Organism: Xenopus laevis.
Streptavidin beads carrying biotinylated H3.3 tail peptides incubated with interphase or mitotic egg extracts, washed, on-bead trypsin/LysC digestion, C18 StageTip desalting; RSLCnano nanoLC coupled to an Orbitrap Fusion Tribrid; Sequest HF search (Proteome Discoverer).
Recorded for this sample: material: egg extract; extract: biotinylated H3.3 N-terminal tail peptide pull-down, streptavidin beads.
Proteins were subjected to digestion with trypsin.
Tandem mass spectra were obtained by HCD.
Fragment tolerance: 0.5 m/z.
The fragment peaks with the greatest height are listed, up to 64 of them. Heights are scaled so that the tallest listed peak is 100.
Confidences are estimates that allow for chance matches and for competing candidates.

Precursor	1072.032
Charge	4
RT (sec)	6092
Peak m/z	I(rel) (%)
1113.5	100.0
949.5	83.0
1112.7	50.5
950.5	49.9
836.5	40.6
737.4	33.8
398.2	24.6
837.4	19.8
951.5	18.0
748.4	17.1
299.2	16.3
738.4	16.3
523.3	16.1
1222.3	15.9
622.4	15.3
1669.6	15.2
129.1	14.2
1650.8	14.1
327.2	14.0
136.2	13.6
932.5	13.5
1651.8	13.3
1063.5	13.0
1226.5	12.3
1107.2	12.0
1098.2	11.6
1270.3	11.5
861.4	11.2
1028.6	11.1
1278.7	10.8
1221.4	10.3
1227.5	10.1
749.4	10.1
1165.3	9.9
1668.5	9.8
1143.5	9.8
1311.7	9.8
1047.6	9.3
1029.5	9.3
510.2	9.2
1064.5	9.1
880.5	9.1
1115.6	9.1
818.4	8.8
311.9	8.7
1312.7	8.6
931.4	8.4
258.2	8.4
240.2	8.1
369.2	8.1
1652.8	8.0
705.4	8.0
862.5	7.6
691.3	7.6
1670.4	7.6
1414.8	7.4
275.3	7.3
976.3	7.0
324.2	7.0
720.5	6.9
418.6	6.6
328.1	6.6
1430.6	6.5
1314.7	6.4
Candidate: HSNALVDVLPPEADSSITMLTADQKPDVLYSDIGGMDIQK at M+1 (good)
Mods: none
Chemical formula: C185H299N47O65S2
Calculated monoisotopic mass: 4283.0978 Da
From protein: 26S proteasome regulatory subunit 6B (psmc4.L, Q6PAD3)
Location: 137-176
Organism: Xenopus laevis
Observed mass: 4284.099 Da (M+1 peak)
Matched peaks: 949.5 b9 | 1112.7 y31^3 | 950.5 b9 iso1 | 836.5 b8 | 737.4 b7 | 837.4 b8 iso1 | 748.4 y7 | 738.4 b7 iso1 | 523.3 b5 | 622.4 b6 | 129.1 y1-H2O | 1650.8 y15 | 136.2 immonium Y | 932.5 b9-NH3 | 1651.8 y15 iso1 | 1063.5 y10 | 1226.5 y11 | 1270.3 y23^2 | 861.4 y8 | 1028.6 b10-H2O | 1227.5 y11 iso1 | 749.4 y7 iso1 | 1668.5 y31^2 | 1143.5 b11 | 1064.5 y10 iso1 | 1115.6 a11 | 818.4 b8-H2O | 311.9 b6^2 | 931.4 b9-H2O | 258.2 y2-NH3 | 369.2 b7^2 | 862.5 y8 iso1 | 691.3 y6 | 1414.8 b27-H2O^2 | 275.3 y2 | 418.6 b8^2